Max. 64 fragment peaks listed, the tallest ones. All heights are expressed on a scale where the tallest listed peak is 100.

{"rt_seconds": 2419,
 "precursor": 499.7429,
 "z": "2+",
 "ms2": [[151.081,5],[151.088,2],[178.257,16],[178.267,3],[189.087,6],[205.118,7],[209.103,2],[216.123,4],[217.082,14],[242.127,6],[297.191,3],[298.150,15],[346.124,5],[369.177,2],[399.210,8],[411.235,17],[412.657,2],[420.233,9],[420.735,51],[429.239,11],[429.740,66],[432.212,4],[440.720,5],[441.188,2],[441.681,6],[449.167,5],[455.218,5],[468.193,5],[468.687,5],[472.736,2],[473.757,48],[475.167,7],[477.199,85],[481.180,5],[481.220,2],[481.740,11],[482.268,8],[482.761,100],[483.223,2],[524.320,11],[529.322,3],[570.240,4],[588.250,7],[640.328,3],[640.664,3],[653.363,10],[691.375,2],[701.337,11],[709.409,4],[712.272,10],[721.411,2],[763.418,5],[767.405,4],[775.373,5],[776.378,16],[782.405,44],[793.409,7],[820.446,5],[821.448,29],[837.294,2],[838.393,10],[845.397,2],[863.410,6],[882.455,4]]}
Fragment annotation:
- y3 +HAA, 298.150
- y4 +L, 411.235
- y5 +I, 524.320
- y6 +E, 653.363
- y7 +E, 782.405
- b2 +SE, 217.082
- b3 +E, 346.124
- b4 +E, 475.167
- b5 +I, 588.250
- b6 +L, 701.337
- b7 +H, 838.393
- b8++ +A, 455.218
- b5-H2O, 570.240
- a2, 189.087
Candidates:
- SEEEILHAA, probability 0.99
Modifications: none | Molecular formula: C42H67N11O17 | Theoretical neutral mass: 997.4716 Da | Precursor error: -0.4 ppm | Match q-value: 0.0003 | Source protein: Laminin subunit gamma-3 (LAMC3, Q9Y6N6) | Protein positions: 1125-1133 | Precursor neutral mass: 997.471 Da

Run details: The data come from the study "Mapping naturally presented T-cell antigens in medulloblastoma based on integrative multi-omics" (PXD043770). Biological source: Homo sapiens. Proteolytic digestion was not part of the sample preparation. Note that the data were acquired on Orbitrap Fusion Lumos with CID fragmentation.